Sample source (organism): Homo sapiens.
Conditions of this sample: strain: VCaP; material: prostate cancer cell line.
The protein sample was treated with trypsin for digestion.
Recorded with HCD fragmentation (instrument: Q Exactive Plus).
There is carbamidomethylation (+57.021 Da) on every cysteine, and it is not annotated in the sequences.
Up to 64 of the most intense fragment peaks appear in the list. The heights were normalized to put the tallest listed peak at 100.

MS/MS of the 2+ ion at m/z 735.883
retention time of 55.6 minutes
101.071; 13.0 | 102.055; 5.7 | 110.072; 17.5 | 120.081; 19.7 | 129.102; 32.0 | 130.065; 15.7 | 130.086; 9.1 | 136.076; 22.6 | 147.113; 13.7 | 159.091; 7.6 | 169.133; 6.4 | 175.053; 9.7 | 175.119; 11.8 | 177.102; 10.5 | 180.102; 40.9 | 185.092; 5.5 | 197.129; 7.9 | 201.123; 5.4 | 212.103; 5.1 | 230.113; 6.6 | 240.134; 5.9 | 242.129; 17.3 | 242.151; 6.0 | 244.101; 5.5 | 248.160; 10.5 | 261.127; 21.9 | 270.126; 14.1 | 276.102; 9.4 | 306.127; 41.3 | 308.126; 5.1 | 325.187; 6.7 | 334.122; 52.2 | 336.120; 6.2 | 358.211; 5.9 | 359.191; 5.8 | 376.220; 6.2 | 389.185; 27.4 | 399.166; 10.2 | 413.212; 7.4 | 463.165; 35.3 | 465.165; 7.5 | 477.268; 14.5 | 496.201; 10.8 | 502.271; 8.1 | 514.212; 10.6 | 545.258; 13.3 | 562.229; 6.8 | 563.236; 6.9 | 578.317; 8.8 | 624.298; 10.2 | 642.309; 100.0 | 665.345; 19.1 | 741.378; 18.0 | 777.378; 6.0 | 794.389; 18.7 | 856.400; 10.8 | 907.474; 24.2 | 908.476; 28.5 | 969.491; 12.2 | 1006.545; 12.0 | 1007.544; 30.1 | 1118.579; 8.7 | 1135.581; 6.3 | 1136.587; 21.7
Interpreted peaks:
| m/z | ion |
|---|---|
| 101.071 | imm(Q) |
| 102.055 | imm(E) |
| 129.102 | y1-H2O+ |
| 130.086 | y1-NH3+ |
| 147.113 | y1+ |
| 197.129 | b2-CH4SO+ |
| 261.127 | b2+ |
| 325.187 | b3-CH4SO+ |
| 389.185 | b3+ |
| 496.201 | int(PPGED) |
| 502.271 | b4+ |
| 545.258 | y5+ |
| 624.298 | y6-H2O+ |
| 642.309 | y6+ |
| 741.378 | y7+ |
| 856.400 | y8+ |
| 969.491 | y9+ |
Peptide candidates:
- IM[Oxidation]QLLDVPPGEDK (very high)
Modified residues: oxidation on M2 | Backbone bonds with an ion: 8 of 12 | Neutral mass: 1469.751 Da | Residues whose order the peaks leave open: I1-M2, P9-D12
Probably mixed in: M[Oxidation]WEVLESTTQTK, charge 2, m/z 734.85; its peaks: y2+ 248.160, b2+ 334.122, y3+ 376.220, b3+ 463.165, y4+ 477.268, y5+ 578.317, y6+ 665.345, y7+ 794.389, y8+ 907.474, y9+ 1006.545, y10+ 1135.581